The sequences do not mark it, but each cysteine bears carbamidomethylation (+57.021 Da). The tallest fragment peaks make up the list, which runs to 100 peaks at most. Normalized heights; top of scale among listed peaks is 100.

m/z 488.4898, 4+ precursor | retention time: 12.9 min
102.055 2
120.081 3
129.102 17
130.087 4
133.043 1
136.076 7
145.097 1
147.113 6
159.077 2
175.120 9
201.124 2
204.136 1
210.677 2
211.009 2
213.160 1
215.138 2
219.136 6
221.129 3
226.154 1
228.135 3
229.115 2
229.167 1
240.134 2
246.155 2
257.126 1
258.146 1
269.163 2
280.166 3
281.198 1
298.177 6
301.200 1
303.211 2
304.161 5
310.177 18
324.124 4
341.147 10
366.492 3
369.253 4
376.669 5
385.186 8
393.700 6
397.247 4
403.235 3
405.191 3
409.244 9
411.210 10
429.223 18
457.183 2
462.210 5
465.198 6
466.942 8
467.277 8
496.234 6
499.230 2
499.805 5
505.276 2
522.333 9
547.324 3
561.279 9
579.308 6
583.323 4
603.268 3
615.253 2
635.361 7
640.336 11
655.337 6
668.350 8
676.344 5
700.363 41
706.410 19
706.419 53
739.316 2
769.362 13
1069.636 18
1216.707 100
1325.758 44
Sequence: KYHPQDCTTNPSLVYK (prob. 0.99)
PTMs: only the fixed ones; Formula: C86H131N23O27S; Cleavages seen: 8 of 15; Organism: Chlamydomonas reinhardtii; Neutral mass: 1949.930 Da; Residues the ladder does not order: K1-H3, P4-D6, T8-N10, P11-S12
Peak labels: [(706.410, "y6"), (429.223, "b3"), (310.177, "y2"), (129.102, "y1-18"), (769.362, "b6"), (411.210, "b3-18"), (341.147, "PQD internal"), (522.333, "y4"), (409.244, "y3"), (385.186, "b6(2+)"), (136.076, "Imm-Y"), (465.198, "b7(2+)"), (147.113, "y1"), (298.177, "PSL internal"), (376.669, "b6-17(2+)"), (397.247, "PSLV internal"), (130.087, "y1-17"), (280.166, "PSL-18 internal"), (133.043, "Imm-C(cam)"), (257.126, "b6(3+)")]

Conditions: The specimen is from Chlamydomonas reinhardtii. The sample was digested using trypsin. The experiment used Q Exactive HF as its mass spectrometer.